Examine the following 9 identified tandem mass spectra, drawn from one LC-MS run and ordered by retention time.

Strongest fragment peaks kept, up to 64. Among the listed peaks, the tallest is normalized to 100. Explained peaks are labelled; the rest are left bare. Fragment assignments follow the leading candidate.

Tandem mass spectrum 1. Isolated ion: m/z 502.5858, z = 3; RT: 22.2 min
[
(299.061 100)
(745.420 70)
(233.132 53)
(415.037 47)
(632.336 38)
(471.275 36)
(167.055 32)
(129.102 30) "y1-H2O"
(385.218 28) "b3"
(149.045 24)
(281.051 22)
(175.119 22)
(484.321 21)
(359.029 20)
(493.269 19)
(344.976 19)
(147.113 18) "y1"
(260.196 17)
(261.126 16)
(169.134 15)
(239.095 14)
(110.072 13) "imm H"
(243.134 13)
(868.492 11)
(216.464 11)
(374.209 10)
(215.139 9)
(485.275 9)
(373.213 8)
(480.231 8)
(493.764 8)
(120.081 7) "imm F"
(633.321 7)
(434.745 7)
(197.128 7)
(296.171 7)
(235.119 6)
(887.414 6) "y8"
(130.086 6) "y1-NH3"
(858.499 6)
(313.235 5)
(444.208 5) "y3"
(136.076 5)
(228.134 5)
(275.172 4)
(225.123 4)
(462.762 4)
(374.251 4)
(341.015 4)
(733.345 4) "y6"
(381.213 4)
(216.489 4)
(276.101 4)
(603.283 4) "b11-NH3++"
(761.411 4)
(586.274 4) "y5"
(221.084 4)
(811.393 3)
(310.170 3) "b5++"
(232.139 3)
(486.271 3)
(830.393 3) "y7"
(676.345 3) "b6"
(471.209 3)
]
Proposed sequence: IRDPHGPFAAC(cam)HK (prob. 90%)
Modifications: carbamidomethylation on C11
Chemical formula: C66H100N22O17S
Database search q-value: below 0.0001

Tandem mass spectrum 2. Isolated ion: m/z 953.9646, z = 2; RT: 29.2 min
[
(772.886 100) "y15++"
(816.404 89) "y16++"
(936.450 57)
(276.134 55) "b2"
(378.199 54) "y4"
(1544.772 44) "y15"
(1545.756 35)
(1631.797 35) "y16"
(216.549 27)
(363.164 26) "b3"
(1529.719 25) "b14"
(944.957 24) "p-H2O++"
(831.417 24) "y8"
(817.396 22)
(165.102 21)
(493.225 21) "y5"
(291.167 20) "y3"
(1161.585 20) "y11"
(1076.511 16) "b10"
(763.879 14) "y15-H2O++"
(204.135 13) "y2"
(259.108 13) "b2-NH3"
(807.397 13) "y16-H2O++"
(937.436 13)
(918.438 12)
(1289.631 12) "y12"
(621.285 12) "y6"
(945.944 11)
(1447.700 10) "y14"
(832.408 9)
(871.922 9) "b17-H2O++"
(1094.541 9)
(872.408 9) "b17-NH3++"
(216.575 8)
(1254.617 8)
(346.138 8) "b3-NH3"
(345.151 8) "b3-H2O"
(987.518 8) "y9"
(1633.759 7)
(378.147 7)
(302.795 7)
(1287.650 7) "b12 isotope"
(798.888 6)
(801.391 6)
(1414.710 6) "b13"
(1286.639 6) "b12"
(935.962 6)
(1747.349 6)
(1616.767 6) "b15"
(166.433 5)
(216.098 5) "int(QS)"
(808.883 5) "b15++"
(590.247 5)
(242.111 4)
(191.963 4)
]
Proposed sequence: FQSPGTQSSRPIQDSSGK (prob. 99%)
Modifications: none
Chemical formula: C79H127N25O30
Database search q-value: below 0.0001

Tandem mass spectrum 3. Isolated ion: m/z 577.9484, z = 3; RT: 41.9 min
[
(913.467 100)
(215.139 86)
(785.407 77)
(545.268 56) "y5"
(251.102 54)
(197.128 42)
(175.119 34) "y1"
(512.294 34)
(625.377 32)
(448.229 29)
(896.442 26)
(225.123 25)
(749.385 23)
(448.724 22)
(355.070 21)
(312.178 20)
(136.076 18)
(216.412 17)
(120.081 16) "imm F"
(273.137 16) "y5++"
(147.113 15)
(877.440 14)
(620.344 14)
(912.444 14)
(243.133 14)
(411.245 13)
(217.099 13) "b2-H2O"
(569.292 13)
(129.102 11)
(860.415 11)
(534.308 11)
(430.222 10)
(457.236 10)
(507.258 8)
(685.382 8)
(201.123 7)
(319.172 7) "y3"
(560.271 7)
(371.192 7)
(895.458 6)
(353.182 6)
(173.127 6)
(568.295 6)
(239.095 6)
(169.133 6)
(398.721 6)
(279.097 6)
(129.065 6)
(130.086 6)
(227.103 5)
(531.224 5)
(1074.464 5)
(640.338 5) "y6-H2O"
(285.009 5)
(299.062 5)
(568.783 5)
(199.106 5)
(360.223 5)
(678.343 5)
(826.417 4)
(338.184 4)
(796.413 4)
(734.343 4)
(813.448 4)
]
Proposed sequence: FSESHNLSTALPEGSR (prob. 90%)
Modifications: none
Chemical formula: C73H114N22O27
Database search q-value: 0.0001
Apparently also in the isolation window: DYQELM(ox)NVK (2+), giving 147.113 -> y1; 279.097 -> b2; 360.223 -> y3; 507.258 -> y4; 620.344 -> y5; 749.385 -> y6; 877.440 -> y7

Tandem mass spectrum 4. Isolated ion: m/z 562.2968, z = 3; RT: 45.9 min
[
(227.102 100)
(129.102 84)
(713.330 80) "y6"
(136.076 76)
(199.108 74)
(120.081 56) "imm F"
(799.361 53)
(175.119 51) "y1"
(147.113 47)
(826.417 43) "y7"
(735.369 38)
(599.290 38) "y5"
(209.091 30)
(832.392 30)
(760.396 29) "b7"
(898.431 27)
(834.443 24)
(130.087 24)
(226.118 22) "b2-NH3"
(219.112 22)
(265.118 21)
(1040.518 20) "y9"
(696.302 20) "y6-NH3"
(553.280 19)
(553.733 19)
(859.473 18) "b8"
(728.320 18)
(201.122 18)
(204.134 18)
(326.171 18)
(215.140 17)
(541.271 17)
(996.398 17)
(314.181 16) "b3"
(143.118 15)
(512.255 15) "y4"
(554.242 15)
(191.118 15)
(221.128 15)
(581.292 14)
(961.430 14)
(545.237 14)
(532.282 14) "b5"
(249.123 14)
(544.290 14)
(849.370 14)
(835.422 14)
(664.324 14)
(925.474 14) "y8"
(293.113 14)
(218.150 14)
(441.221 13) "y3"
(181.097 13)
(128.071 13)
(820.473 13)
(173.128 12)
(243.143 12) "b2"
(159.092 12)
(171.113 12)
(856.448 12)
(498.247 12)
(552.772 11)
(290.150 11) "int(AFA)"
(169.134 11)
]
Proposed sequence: NKAFALDVINSAHER (prob. 99%)
Modifications: none
Chemical formula: C73H117N23O23
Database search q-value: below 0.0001

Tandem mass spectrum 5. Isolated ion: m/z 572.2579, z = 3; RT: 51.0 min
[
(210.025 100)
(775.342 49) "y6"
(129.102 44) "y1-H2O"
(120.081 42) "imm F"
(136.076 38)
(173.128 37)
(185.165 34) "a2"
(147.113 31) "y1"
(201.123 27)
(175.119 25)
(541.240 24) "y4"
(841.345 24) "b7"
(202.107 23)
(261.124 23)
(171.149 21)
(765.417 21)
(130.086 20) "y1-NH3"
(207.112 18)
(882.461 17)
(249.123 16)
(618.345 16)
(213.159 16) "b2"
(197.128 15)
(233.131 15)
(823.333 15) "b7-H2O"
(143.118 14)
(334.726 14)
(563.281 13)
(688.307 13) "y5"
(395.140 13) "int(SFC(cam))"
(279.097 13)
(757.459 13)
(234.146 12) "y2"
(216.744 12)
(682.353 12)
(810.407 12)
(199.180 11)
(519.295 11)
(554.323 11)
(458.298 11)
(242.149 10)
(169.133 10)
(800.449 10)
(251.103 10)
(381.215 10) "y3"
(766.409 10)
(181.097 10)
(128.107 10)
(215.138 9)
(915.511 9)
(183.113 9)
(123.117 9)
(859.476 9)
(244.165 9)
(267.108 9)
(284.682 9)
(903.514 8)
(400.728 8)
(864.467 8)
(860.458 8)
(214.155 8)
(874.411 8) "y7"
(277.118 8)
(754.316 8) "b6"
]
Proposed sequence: LVEHC(cam)DSVSFC(cam)FSK (prob. 99%)
Modifications: carbamidomethylation on C5 and carbamidomethylation on C11
Chemical formula: C74H111N19O24S2
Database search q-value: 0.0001

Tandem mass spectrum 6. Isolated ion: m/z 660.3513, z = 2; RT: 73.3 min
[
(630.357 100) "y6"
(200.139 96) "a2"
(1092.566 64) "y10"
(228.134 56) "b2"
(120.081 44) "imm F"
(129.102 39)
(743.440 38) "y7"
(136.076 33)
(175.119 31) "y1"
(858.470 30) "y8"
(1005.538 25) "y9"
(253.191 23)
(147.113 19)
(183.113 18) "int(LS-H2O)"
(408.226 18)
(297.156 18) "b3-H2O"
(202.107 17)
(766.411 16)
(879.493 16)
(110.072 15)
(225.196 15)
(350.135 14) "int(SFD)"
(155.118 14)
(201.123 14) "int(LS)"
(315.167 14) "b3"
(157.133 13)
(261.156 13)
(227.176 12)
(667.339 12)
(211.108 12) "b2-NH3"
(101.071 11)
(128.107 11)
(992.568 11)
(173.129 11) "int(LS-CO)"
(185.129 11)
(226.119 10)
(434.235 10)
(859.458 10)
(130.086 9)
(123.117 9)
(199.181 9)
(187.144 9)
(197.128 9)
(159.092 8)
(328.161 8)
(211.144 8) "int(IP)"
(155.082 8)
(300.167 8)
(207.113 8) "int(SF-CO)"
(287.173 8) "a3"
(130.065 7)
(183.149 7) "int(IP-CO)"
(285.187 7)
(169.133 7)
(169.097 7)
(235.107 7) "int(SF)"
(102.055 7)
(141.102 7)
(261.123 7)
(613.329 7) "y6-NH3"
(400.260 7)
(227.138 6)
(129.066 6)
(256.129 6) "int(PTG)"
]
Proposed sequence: NLSFDIPTGSLR (prob. 99%)
Modifications: none
Chemical formula: C58H94N16O19
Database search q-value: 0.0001
Apparently also in the isolation window: GAAGALLVYDITR (2+), giving 129.066 -> b2; 328.161 -> b5; 667.339 -> y5; 766.411 -> y6; 879.493 -> y7

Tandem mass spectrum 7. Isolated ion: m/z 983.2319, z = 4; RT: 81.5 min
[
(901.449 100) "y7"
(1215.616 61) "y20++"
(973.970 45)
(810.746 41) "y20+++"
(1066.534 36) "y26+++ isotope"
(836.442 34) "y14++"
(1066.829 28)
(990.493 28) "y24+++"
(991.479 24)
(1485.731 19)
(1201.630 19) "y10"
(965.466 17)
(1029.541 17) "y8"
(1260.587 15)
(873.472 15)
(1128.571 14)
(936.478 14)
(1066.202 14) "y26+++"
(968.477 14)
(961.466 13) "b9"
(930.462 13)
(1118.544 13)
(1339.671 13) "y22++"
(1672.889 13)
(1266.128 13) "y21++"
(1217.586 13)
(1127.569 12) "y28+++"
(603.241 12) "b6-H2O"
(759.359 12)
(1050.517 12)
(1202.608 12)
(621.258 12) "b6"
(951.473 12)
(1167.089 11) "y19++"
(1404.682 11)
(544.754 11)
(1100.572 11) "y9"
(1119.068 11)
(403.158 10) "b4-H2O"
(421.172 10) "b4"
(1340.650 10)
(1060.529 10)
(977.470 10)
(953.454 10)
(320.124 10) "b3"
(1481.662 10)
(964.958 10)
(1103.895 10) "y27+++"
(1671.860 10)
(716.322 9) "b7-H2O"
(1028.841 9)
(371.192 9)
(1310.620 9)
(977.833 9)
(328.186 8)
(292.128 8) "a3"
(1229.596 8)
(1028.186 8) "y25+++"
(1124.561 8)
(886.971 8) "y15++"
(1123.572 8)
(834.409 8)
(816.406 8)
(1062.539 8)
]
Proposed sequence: GFDTEALNIYQFTPPHYYTPPYLTAKPEVTYHR (prob. 99%)
Modifications: none
Chemical formula: C186H261N43O52
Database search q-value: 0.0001

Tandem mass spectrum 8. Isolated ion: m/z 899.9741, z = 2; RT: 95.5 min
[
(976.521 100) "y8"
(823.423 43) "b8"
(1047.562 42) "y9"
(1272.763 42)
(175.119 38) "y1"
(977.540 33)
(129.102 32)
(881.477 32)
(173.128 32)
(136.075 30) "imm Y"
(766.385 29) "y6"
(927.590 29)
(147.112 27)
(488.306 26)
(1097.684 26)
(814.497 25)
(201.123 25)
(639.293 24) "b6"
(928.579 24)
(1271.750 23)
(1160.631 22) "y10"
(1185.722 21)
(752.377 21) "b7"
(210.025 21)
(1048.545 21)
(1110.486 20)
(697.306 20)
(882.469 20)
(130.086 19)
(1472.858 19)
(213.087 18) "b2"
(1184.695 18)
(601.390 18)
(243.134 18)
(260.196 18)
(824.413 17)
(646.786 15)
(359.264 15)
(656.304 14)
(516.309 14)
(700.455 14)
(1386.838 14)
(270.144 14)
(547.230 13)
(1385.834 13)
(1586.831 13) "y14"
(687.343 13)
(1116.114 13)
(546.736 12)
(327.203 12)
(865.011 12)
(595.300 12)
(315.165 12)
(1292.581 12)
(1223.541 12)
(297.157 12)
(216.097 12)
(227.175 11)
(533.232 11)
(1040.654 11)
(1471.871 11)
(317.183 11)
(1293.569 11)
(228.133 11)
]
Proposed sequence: DPPSELLAPLPPYFSR (prob. 90%)
Modifications: none
Chemical formula: C85H127N19O24
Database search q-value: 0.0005

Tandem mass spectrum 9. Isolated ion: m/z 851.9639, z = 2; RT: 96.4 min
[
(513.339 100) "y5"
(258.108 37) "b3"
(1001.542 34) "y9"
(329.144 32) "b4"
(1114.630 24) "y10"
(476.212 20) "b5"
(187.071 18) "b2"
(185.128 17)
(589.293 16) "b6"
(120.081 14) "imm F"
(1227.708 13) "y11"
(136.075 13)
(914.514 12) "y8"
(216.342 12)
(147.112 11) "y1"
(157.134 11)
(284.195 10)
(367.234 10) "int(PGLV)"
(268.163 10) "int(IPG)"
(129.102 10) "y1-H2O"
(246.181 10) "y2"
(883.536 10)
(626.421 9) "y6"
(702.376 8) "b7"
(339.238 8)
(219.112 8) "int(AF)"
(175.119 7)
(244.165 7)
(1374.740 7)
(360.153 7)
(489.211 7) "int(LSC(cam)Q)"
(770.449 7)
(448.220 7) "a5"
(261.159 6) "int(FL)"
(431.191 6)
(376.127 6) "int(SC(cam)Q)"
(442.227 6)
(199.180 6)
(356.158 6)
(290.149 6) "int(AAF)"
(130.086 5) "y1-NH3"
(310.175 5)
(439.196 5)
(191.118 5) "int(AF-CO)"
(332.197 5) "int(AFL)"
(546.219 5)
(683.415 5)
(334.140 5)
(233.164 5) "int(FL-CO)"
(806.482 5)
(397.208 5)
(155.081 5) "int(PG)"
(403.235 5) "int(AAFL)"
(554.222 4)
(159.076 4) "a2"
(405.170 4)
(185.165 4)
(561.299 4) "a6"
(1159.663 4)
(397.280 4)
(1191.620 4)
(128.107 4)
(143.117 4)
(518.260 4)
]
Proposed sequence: DAAAFLLSC(cam)QIPGLVK (prob. 99%)
Modifications: carbamidomethylation on C9
Chemical formula: C77H127N19O22S
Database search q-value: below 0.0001

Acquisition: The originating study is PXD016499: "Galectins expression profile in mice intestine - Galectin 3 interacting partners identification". Organism: Mus musculus. Sample details: strain: C57BL/6; material: jejunum enterocytes. Enzyme: trypsin. The spectra were recorded with HCD fragmentation.